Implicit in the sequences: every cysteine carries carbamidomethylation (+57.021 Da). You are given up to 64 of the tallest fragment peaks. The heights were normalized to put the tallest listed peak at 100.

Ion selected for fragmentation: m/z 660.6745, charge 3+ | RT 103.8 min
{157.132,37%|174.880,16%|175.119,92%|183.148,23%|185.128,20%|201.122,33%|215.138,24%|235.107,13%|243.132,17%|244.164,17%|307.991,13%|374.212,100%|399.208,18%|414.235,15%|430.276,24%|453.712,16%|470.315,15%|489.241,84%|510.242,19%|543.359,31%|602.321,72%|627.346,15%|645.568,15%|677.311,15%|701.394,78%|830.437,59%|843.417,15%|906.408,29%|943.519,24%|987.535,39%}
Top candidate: FSFQQGAASLLEVLDAQR
Estimated confidence: near certain, 99%
Could also be: none
PTMs: none; Mass error: -4.8 ppm; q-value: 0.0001; Observed mass: 1979.002 Da
Fragment annotation:
- 374.212: y3
- 175.119: y1
- 489.241: y4
- 701.394: y6
- 602.321: y5
- 830.437: y7
- 201.122: SL internal
- 906.408: b9-18
- 943.519: y8
- 215.138: LE-28 internal
- 243.132: LE internal
- 677.311: b6-18
- 235.107: b2

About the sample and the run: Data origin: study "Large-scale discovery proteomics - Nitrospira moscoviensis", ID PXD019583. Sampled organism(s): Nitrospira moscoviensis. Sample conditions: run type: fraction series; strain: M-1; genome: NZ_CP011801.1; material: cells; medium: NOB mineral salts medium with nitrite; setting: membrane bioreactor, steady state; extract: soluble protein fraction, high pH reversed-phase fractionated; fraction: high pH fraction 7. Peptides were generated by digestion with trypsin. For these measurements the instrument was Q Exactive.